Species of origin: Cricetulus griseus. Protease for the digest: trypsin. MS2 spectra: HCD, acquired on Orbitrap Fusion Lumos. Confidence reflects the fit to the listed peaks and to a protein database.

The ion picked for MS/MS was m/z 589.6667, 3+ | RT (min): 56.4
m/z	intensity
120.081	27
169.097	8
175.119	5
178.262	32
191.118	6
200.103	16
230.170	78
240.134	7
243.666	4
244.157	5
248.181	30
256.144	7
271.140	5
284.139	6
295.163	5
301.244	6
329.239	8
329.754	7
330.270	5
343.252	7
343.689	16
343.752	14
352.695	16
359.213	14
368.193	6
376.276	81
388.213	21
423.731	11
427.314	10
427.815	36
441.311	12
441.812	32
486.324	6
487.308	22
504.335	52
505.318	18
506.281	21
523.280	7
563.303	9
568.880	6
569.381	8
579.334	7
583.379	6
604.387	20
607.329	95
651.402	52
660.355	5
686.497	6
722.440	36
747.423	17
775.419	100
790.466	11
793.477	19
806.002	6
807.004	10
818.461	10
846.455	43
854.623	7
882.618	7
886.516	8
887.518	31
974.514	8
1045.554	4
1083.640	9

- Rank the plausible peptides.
  (tmt)-EFTPAAQAAFQK(tmt) [99%]

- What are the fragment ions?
  F immonium 120.081, PA internal 169.097, AQ internal 200.103, tag ion 230.170, PAA internal 240.134, y2-NH3 2+ 244.157, AAQ internal 271.140, b1 359.213, PAAQ internal 368.193, y1 376.276, y2-H2O 486.324, y2-NH3 487.308, y2 504.335, b2 506.281, a3 579.334, b3 607.329, y3 651.402, y4 722.440, a5 747.423, b5 775.419, y5 793.477, a6 818.461, b6 846.455, b7 974.514, b8 1045.554
Likely co-fragmented peptide: (tmt)-VK(tmt)PVPWVEK(tmt), charge 3, m/z 590.38; its peaks: y2 505.318, y3 604.387, b2 686.497, y4 790.466, b4 882.618, y5 887.518, y7 1083.640